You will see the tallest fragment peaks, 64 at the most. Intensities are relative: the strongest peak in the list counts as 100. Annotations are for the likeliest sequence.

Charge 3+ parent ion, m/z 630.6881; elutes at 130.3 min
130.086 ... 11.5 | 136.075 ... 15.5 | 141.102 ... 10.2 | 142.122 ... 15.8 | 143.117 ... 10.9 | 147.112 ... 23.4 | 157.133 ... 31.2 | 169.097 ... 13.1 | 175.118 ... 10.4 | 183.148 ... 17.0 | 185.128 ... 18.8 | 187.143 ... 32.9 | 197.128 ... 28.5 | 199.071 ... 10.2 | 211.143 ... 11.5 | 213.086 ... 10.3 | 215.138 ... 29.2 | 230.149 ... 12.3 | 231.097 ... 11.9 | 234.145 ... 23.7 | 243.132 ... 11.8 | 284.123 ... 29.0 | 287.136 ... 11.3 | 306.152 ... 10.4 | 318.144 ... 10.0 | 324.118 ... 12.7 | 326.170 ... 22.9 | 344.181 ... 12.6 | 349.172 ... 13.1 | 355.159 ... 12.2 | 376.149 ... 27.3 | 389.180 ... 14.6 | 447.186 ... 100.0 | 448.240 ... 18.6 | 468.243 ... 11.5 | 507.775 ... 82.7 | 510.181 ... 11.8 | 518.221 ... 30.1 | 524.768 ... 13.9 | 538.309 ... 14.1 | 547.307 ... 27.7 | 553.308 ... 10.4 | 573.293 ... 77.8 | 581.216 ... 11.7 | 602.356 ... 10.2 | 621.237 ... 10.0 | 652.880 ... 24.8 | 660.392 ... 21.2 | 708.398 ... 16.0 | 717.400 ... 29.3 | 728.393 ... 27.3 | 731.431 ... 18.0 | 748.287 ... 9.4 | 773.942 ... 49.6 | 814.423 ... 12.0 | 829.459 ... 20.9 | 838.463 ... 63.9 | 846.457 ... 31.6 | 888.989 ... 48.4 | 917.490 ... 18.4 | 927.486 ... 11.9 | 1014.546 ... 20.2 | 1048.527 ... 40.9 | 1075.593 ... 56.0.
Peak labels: y1 at 147.112, y5 at 547.307, y9^2 at 538.309, y10^2 at 602.356, y11^2 at 652.880, y12^2 at 717.400, y13^2 at 773.942, y14^2 at 838.463, y15^2 at 888.989, b2 at 215.138, b3 at 344.181, y1-17 at 130.086, y12-18^2 at 708.398, y14-18^2 at 829.459, b2-18 at 197.128, b3-18 at 326.170, b8-17^2 at 448.240, b12-17^2 at 728.393, a2 at 187.143
Possible identities:
* LTELETKPK(cam)VFETGIK, 0.70
Observed mass: 1889.042 Da

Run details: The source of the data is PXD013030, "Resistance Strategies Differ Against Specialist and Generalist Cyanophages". Digest: trypsin. The fragmentation method was HCD, and the measurements were made on Q Exactive.